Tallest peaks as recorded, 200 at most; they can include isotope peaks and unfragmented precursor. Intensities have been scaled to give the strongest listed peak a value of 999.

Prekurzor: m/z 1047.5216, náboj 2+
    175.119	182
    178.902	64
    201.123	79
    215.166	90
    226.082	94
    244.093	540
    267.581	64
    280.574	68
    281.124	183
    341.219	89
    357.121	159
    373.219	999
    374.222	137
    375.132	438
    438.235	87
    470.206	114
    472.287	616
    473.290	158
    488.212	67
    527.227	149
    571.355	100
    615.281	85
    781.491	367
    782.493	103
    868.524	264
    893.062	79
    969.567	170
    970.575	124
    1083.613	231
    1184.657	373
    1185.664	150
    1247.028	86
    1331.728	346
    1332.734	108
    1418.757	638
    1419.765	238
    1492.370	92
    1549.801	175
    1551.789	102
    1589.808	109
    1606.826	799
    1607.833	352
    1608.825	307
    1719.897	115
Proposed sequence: ENMIGMSFTNTSPLVVPTR (confidence 99%)
Modified residues: none | Formula: C90H148N24O29S2 | Precursor error: +0.0 ppm | Explained intensity: 88% | Backbone bonds with an ion: 15 of 18 | Source protein: Uncharacterized oxidoreductase YjmC-like (LOC115587339, A0A671UD72) | Position in protein: 133-151 | Species: Sparus aurata | Neutral mass: 2093.029 Da
Interpreted peaks:
  373.219 y3
  1606.826 y15
  1418.757 y13
  472.287 y4
  244.093 b2
  375.132 b3
  1184.657 y11
  781.491 y7
  1607.833 y15 iso1
  1331.728 y12
  1608.825 y15 iso2
  868.524 y8
  1419.765 y13 iso1
  1083.613 y10
  175.119 y1
  1549.801 y14
  969.567 y9
  357.121 b3-H2O
  473.290 y4 iso1
  1185.664 y11 iso1
  527.227 b5-H2O
  374.222 y3 iso1
  970.575 y9 iso1
  1719.897 y16
  470.206 b4-H2O
  1589.808 y15-NH3
  1332.734 y12 iso1
  782.493 y7 iso1
  571.355 y5
  226.082 b2-H2O
  488.212 b4

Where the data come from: Derived from Sparus aurata. Recorded for this sample: material: skin mucus; treatment: hypoxia. The digesting enzyme was trypsin. The measurements were made on Q Exactive.